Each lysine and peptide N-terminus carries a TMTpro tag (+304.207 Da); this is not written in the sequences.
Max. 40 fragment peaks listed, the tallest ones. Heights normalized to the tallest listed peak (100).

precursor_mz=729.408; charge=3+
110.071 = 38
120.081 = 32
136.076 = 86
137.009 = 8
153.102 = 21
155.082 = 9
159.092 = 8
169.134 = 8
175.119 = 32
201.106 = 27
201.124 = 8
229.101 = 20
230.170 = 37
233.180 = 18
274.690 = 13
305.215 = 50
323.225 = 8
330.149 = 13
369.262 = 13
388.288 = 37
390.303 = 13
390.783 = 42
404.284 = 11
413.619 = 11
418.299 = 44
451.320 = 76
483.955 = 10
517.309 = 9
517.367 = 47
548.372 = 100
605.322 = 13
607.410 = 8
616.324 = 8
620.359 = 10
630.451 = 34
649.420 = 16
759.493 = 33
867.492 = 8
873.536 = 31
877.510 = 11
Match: LVLENYSDAPMTPK
Certainty: 99%
Modified residues: only the fixed ones
Calculated monoisotopic mass: 2185.1950 Da
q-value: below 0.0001
Protein: Polycomb group protein ASXL1 (ASXL1, Q8IXJ9)
Precursor neutral mass: 2185.202 Da
Order taken from the database: Y6-A9, P10-M11
Interpreted peaks:
110.071 = 38 (unknown)
120.081 = 32 (unknown)
136.076 = 86 (imm(Y))
137.009 = 8 (unknown)
153.102 = 21 (unknown)
155.082 = 9 (unknown)
159.092 = 8 (unknown)
169.134 = 8 (unknown)
175.119 = 32 (unknown)
201.106 = 27 (int(PM-CO))
201.124 = 8 (unknown)
229.101 = 20 (int(PM))
230.170 = 37 (unknown)
233.180 = 18 (unknown)
274.690 = 13 (y2 2+)
305.215 = 50 (tag ion)
323.225 = 8 (unknown)
330.149 = 13 (int(PMT))
369.262 = 13 (unknown)
388.288 = 37 (unknown)
390.303 = 13 (a1)
390.783 = 42 (unknown)
404.284 = 11 (unknown)
413.619 = 11 (unknown)
418.299 = 44 (b1)
451.320 = 76 (y1)
483.955 = 10 (unknown)
517.309 = 9 (unknown)
517.367 = 47 (b2)
548.372 = 100 (y2)
605.322 = 13 (unknown)
607.410 = 8 (unknown)
616.324 = 8 (unknown)
620.359 = 10 (unknown)
630.451 = 34 (b3)
649.420 = 16 (y3)
759.493 = 33 (b4)
867.492 = 8 (unknown)
873.536 = 31 (b5)
877.510 = 11 (y5)

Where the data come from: The analysed material came from Homo sapiens. Recorded for this sample: strain: LNCaP; material: nuclear lysate. Proteins were cut into peptides with trypsin. How were the spectra acquired? On Orbitrap Exploris 480, using HCD.